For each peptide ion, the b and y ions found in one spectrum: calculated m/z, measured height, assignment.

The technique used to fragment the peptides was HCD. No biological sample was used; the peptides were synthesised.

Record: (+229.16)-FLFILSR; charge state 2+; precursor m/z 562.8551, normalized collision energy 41
175.119 [7002] <y1>
262.151 [1200] <y2>
375.235 [500] <y3>
377.239 [3799] <b1>
488.319 [1300] <y4>
490.323 [6099] <b2>
635.388 [1700] <y5>
637.391 [10000] <b3>
748.472 [2000] <y6>
750.475 [4500] <b4>
863.559 [600] <b5>

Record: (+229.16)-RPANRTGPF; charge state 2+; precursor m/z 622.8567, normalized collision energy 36
263.139 [1600] <y2>
320.160 [500] <y3>
386.271 [3201] <b1>
412.756 [600] <b5(2+)>
421.208 [200] <y4>
463.280 [200] <b6(2+)>
491.791 [400] <b7(2+)>
540.317 [500] <b8(2+)>
554.361 [200] <b3>
577.309 [300] <y5>
668.404 [300] <b4>
762.389 [100] <y7>
859.442 [10000] <y8>

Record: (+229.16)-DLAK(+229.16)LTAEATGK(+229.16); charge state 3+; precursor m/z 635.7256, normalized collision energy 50
345.197 [10000] <b1>
376.276 [2100] <y1>
433.297 [2300] <y2>
443.792 [1600] <b4(2+)>
458.281 [3601] <b2>
500.334 [600] <b5(2+)>
529.318 [3101] <b3>
534.345 [1300] <y3>
550.858 [700] <b6(2+)>
586.376 [300] <b7(2+)>
605.382 [1200] <y4>
650.897 [500] <b8(2+)>
686.416 [200] <b9(2+)>
734.425 [300] <y5>
805.462 [500] <y6>
886.576 [400] <b4>
906.509 [400] <y7>
999.660 [100] <b5>
1019.593 [200] <y8>

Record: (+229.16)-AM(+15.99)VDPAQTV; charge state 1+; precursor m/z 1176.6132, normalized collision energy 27
301.207 [500] <b1>
448.243 [600] <b2>
515.282 [800] <y5>
547.311 [1100] <b3>
630.309 [200] <y6>
662.338 [10000] <b4>
759.391 [200] <b5>
830.428 [1100] <b6>
876.413 [100] <y8>
958.487 [1801] <b7>
1059.534 [1100] <b8>

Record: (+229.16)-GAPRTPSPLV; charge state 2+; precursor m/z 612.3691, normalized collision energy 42
118.086 [337] <y1>
231.170 [2585] <y2>
287.192 [3596] <b1>
328.223 [7754] <y3>
356.719 [2135] <b5(2+)>
358.229 [10000] <b2>
405.245 [225] <b6(2+)>
415.255 [899] <y4>
433.758 [787] <y8(2+)>
448.761 [3596] <b7(2+)>
497.288 [2135] <b8(2+)>
512.308 [1686] <y5>
553.830 [2922] <b9(2+)>
611.383 [1011] <b4>
613.356 [674] <y6>
866.509 [3147] <y8>
896.515 [1573] <b7>
937.547 [562] <y9>

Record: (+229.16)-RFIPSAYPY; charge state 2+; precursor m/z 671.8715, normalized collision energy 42
182.081 [400] <y1>
279.134 [10000] <y2>
372.242 [700] <b4(2+)>
386.271 [1801] <b1>
415.758 [3101] <b5(2+)>
442.197 [200] <y3>
451.276 [1300] <b6(2+)>
532.808 [300] <b7(2+)>
533.340 [1100] <b2>
646.424 [1100] <b3>
743.477 [100] <b4>
830.509 [2400] <b5>
901.546 [2400] <b6>
1064.609 [500] <b7>

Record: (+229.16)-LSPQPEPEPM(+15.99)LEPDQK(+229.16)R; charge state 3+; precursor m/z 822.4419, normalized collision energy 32
175.119 [1801] <y1>
266.692 [100] <y2(2+)>
330.721 [3899] <y3(2+)>
343.254 [5400] <b1>
388.235 [200] <y4(2+)>
430.286 [8701] <b2>
436.761 [3899] <y5(2+)>
501.283 [500] <y6(2+)>
527.339 [300] <b3>
532.377 [200] <y2>
557.825 [600] <y7(2+)>
655.398 [10000] <b4>
660.435 [3501] <y3>
679.869 [1200] <y9(2+)>
744.390 [200] <y10(2+)>
775.462 [200] <y4>
792.916 [900] <y11(2+)>
872.515 [5000] <y5>
881.493 [4700] <b6>
905.964 [500] <y13(2+)>
978.546 [300] <b7>
1001.558 [1100] <y6>
1018.520 [200] <y15(2+)>
1107.588 [1899] <b8>
1114.642 [1200] <y7>
1358.730 [400] <y9>
1487.773 [400] <y10>
1584.825 [300] <y11>

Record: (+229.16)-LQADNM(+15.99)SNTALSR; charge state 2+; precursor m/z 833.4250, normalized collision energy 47
175.119 [8398] <y1>
262.151 [1899] <y2>
343.254 [10000] <b1>
375.235 [1100] <y3>
446.272 [4099] <y4>
471.313 [8599] <b2>
542.350 [2700] <b3>
547.320 [1100] <y5>
657.377 [7300] <b4>
661.363 [3799] <y6>
748.395 [2300] <y7>
771.420 [4500] <b5>

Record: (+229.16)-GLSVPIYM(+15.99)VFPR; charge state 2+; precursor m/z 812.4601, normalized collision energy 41
175.119 [1300] <y1>
272.172 [2400] <y2>
287.192 [3701] <b1>
400.276 [3201] <b2>
419.240 [900] <y3>
487.308 [8799] <b3>
518.309 [1200] <y4>
586.376 [10000] <b4>
683.429 [700] <b5>
796.513 [4399] <b6>
959.576 [1400] <b7>
1038.544 [100] <y8>

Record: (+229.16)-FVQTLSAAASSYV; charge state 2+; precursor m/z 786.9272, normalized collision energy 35
281.150 [4119] <y2>
377.239 [2206] <b1>
476.307 [2059] <b2>
604.366 [7061] <b3>
705.413 [10000] <b4>
818.497 [5586] <b5>
905.529 [5000] <b6>
976.567 [4265] <b7>
1047.604 [4707] <b8>
1118.641 [2500] <b9>